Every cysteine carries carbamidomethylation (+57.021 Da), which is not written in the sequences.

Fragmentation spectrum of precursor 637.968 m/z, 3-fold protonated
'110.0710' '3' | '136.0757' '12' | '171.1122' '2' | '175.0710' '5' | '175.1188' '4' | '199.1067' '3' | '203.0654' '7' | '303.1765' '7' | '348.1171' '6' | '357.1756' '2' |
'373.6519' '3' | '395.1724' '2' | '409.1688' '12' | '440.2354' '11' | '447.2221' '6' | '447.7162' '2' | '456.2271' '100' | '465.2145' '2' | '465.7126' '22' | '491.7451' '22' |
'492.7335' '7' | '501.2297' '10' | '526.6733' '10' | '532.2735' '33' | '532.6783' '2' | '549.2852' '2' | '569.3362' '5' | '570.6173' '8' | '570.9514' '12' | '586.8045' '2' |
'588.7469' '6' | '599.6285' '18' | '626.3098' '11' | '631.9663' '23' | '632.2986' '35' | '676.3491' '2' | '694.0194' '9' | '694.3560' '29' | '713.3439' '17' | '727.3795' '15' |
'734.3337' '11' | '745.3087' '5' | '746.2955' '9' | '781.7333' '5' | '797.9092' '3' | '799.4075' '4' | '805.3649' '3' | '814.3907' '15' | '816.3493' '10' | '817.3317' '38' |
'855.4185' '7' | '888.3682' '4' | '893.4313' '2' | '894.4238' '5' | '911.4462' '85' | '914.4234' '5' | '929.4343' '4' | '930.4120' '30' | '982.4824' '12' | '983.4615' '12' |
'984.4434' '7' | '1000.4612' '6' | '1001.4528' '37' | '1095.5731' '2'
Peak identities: immonium H (110.07), int. PT-CO (171.11), a2 (175.07), y1 (175.12), int. PT (199.11), b2 (203.07), y2 (303.18), y5(2+) (357.18), b7(2+) (373.65), b8(2+) (409.17), y3 (440.24), y7-H2O(2+) (447.22), y7-NH3(2+) (447.72), y7(2+) (456.23), b9(2+) (465.71), y8(2+) (491.75), b10(2+) (501.23), y14(3+) (532.27), y15(3+) (570.62), y15(3+)+i (570.95), y16(3+) (599.63), y4 (626.31), precursor-H2O(3+) (631.97), precursor-NH3(3+) (632.30), y12(2+) (676.35), y5 (713.34), b7 (746.30), y14(2+) (797.91), b15(2+) (805.36), y6 (814.39), b8 (817.33), y15(2+) (855.42), y7-H2O (893.43), y7-NH3 (894.42), y7 (911.45), b9 (930.41), y8 (982.48), b10 (1001.45), y9 (1095.57)
Interpretation: DSN[+0.9840]DKNAALAPTSWHQR (0.95)
Mods: deamidation on N3
Calculated monoisotopic mass: 1910.8871 Da
Cleavages seen: 14 of 16
Protein's organism: Homo sapiens
Order not shown by the fragments: D4-K5, N6-A7

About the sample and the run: Derived from Homo sapiens. The protease used was trypsin. The method of fragmentation was HCD.